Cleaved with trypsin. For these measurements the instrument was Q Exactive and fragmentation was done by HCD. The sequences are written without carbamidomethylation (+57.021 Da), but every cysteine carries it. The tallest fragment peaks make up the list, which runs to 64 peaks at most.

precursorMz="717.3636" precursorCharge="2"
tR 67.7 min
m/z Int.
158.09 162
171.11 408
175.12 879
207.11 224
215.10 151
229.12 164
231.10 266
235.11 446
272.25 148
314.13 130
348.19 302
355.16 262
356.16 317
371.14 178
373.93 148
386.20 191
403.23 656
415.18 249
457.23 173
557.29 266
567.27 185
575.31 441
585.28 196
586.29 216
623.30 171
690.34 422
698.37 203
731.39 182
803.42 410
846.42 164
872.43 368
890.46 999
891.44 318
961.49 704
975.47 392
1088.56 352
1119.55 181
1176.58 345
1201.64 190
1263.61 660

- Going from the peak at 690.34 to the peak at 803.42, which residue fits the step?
  Observed 113.08, residue mass 113.08, matched to leucine or isoleucine (L/I).

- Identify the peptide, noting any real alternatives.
  VASGGTASLDSAIER (0.99)

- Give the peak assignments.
  158.09 is y1-NH3, 171.11 is b2, 175.12 is y1, 229.12 is int LD, 557.29 is y5-H2O, 575.31 is y5, 623.30 is y13-H2O 2+, 690.34 is y6, 803.42 is y7, 890.46 is y8, 961.49 is y9, 1119.55 is y11, 1176.58 is y12, 1263.61 is y13